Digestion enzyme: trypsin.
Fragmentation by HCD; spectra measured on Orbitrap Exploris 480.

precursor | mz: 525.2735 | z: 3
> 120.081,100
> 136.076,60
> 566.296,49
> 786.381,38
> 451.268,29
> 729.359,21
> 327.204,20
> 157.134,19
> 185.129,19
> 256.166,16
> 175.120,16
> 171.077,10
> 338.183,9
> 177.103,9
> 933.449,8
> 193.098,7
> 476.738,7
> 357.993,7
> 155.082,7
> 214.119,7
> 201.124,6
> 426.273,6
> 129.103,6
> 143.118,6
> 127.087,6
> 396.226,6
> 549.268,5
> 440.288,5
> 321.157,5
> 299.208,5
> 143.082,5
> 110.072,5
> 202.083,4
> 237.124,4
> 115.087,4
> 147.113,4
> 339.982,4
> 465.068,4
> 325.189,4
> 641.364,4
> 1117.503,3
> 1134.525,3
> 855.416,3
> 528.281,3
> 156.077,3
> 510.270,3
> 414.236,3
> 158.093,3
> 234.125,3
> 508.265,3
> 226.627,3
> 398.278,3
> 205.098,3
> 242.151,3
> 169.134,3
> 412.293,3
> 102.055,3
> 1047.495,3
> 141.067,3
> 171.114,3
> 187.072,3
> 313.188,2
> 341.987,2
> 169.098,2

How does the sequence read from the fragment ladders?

The precursor, m/z 525.2735 with charge state 3+, has neutral mass 1572.799 Da.

For the y series, read from the C-terminus and start from water plus a proton (19.018):
y1 175.120: +156.102 = R
y2 338.183: +163.063 = Y
y3 451.268: +113.085 = L/I
y4 566.296: +115.028 = D
y5 729.359: +163.063 = Y
y6 786.381: +57.022 = G
y7 933.449: +147.068 = F
y8 1047.495: +114.046 = N
y9 1134.525: +87.030 = S
The gap from the last y ion to the whole peptide (MH+) is 439.28, which corresponds to a gap, not read here

The b-ion series, read from the N-terminus, with a start of 1.007 (one proton):
b2 185.129: +184.122 = possibly A + L/I (order not shown)
b3 256.166: +71.037 = A
b4 327.204: +71.038 = A
b5 440.288: +113.084 = L/I
b7 641.364: +201.076 = possibly N + S (order not shown)

Combined: {184.122}AALSNFGYDLYR. These steps give only the mass of each gap. L is written for L/I.

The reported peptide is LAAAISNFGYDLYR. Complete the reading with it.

184.122 Da is LA, whose residues add up to 184.121.
Its calculated mass is 1572.794 Da, and the precursor gives 1572.799.

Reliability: very strong, 99%
Fragment assignments:
internal AA-CO: 115.087
F immonium: 120.081
Y immonium: 136.076
internal AA: 143.082
a2+: 157.134
y1-NH3+: 158.093
y1+: 175.120
internal FG-CO: 177.103
b2+: 185.129
internal IS: 201.124
internal SN: 202.083
internal FG: 205.098
internal AAA: 214.119
b3+: 256.166
a4+: 299.208
y2-NH3+: 321.157
b4+: 327.204
y2+: 338.183
a5+: 412.293
b5+: 440.288
y3+: 451.268
y4-NH3+: 549.268
y4+: 566.296
b7+: 641.364
y5+: 729.359
y6+: 786.381
y7+: 933.449
y8+: 1047.495
y9-NH3+: 1117.503
y9+: 1134.525